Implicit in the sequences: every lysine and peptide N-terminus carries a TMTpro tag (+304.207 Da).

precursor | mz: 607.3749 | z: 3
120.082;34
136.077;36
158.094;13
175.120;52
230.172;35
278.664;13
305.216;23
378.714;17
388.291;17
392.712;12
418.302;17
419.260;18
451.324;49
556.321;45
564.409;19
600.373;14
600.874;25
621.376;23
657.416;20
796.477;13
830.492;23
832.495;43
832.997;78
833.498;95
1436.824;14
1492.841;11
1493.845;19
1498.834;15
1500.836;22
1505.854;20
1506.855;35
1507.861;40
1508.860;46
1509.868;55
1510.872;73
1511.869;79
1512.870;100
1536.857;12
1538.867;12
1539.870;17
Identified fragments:
- y1, 175.12
- y5, 621.38
- b5 2+, 600.37
- y1-NH3, 158.09
- Imm-Y, 136.08
- whole tag, 305.22
Likeliest peptide: GKYLELLGYR
Confidence: 60%
Alternative assignments: another sequence or form, probability 40%

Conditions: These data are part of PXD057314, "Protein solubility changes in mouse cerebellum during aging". The sample was sourced from Mus musculus. Conditions of this sample: run type: fraction series; material: cerebellum; fraction: 42. Peptides were produced with trypsin as the protease. Run on Orbitrap Exploris 480, fragmented with HCD.